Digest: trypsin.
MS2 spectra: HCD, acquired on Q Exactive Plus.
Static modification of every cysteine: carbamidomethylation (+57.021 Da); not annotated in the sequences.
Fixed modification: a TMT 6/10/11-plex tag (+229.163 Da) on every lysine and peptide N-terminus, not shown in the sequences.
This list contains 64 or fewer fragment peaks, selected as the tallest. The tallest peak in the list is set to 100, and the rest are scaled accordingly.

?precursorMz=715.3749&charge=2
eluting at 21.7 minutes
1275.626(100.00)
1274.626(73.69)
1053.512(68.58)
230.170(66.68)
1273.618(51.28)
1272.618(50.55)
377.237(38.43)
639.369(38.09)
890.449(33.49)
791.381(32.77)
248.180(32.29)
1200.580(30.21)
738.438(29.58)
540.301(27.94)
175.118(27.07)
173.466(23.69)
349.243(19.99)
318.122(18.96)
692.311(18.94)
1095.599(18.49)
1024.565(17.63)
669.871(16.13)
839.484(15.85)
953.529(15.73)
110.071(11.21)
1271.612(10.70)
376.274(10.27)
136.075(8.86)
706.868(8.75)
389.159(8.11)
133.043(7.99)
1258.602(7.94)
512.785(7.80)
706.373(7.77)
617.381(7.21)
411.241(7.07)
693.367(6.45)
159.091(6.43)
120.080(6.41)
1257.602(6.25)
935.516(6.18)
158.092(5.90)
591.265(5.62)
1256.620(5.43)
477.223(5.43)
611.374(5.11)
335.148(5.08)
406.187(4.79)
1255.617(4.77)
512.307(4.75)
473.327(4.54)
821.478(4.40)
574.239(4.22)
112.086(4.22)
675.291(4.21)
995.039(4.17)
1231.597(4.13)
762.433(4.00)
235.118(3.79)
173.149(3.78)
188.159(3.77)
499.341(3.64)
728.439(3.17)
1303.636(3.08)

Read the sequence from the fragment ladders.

The precursor m/z of 715.3749 at charge 2+ translates to a neutral mass of 1428.735 Da.

The y series is read from the C-terminus and starts from water plus a proton (19.018):
y1 175.118: +156.100 = R
y2 335.148: +160.030 = C(+57.02)
y3 406.187: +71.039 = A
y4 477.223: +71.036 = A
y5 591.265: +114.042 = N
y6 692.311: +101.046 = T
y7 791.381: +99.070 = V
y8 890.449: +99.068 = V
y9 1053.512: +163.063 = Y
Step from the final y ion to the whole peptide (MH+): 376.23 = F with the terminal +229.16

b fragments, read from the N-terminus, starting with one proton (1.007):
b1 377.237: +376.230 = F with the terminal +229.16
b2 540.301: +163.064 = Y
b3 639.369: +99.068 = V
b4 738.438: +99.069 = V
b5 839.484: +101.046 = T
b6 953.529: +114.045 = N
b7 1024.565: +71.036 = A
b8 1095.599: +71.034 = A
Gap between the last b ion and the whole peptide (MH+, less water): 316.13 = tentatively C(+57.02) + R, order unknown

The peptide assignment is FYVVTNAACR, for which the calculated mass is 1428.739 Da.

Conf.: confident, 99%
Fragment ions:
mz,ion
175.118,y1
335.148,y2
406.187,y3
477.223,y4
591.265,y5
692.311,y6
791.381,y7
890.449,y8
1053.512,y9
377.237,b1
540.301,b2
639.369,b3
738.438,b4
839.484,b5
953.529,b6
1024.565,b7
1095.599,b8
158.092,y1-NH3
318.122,y2-NH3
389.159,y3-NH3
574.239,y5-NH3
675.291,y6-NH3
821.478,b5-H2O
935.516,b6-H2O
349.243,a1
512.307,a2
611.374,a3
706.373,precursor-H2O^2
706.868,precursor-NH3^2
112.086,imm R-NH3
120.080,imm F
133.043,imm C(cam)
136.075,imm Y
230.170,whole tag